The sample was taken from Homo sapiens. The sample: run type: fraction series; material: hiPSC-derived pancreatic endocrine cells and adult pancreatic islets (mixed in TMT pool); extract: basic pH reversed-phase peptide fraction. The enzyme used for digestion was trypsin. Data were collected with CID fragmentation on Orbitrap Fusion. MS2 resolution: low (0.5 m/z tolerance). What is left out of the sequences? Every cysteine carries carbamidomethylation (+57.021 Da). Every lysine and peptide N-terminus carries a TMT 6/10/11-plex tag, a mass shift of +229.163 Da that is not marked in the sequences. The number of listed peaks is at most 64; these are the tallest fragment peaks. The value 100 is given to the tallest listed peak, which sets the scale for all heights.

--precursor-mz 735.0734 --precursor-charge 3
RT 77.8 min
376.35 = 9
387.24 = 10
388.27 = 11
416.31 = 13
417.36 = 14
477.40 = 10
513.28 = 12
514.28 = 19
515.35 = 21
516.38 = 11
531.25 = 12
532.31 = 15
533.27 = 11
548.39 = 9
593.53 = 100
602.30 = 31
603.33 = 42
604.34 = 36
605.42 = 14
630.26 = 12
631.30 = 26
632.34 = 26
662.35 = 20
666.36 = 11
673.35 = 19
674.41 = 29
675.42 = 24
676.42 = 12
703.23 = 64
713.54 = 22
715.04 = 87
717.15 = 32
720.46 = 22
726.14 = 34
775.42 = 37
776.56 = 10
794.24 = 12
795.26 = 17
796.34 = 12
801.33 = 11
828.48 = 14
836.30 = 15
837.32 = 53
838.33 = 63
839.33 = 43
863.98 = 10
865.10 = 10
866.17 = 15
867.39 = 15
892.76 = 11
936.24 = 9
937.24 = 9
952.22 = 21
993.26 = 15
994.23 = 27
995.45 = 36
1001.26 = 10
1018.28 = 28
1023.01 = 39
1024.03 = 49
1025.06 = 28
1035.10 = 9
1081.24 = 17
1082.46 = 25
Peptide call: AAQTAERLDQDINATK (confidence 99%)
Mass error: -1.2 ppm
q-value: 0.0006
Taxon: Homo sapiens
Order taken from the database: A2-E6, R7-D9, Q10-D11
What each peak is: 376.35 y1, 477.40 y2, 548.39 y3, 662.35 y4, 775.42 y5, 952.22 y15^2+, 801.33 b6, 593.53 b9^2+, 715.04 b11^2+, 828.48 b13^2+, 863.98 b14^2+, 776.56 y5 M+1